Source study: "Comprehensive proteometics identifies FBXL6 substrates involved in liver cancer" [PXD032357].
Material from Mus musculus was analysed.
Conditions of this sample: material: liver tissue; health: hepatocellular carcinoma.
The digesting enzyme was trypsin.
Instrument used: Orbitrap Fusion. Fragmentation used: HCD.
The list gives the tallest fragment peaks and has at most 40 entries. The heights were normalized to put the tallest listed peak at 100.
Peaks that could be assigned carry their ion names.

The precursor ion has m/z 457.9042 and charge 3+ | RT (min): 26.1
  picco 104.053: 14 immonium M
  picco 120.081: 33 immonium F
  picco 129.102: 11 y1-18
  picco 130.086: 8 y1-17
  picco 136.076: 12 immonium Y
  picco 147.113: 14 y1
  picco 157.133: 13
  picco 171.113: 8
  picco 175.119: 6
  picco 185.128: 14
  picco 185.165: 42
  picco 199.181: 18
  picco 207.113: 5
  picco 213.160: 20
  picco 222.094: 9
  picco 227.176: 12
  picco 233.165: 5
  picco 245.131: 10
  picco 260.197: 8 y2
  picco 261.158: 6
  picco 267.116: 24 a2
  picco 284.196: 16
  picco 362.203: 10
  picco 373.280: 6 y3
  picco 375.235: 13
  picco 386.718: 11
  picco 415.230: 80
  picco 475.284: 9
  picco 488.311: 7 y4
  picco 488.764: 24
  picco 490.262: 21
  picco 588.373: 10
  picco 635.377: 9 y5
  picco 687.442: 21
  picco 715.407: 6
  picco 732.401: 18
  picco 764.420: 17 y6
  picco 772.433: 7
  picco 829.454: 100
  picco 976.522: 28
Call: MYAK[GG]EFDLLK (prob. 99%)
PTMs: a diglycine remnant of ubiquitin on K4; Elemental formula: C63H98N14O18S; Monoisotopic mass: 1370.6904 Da; Mass error: +0.3 ppm; Explained intensity: 23%; Bonds covered: 6 of 9; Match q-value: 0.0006; From protein: Flavin-containing monooxygenase 5 (Fmo5, P97872); Organism: Mus musculus; Stretches of unproven order: M1-K4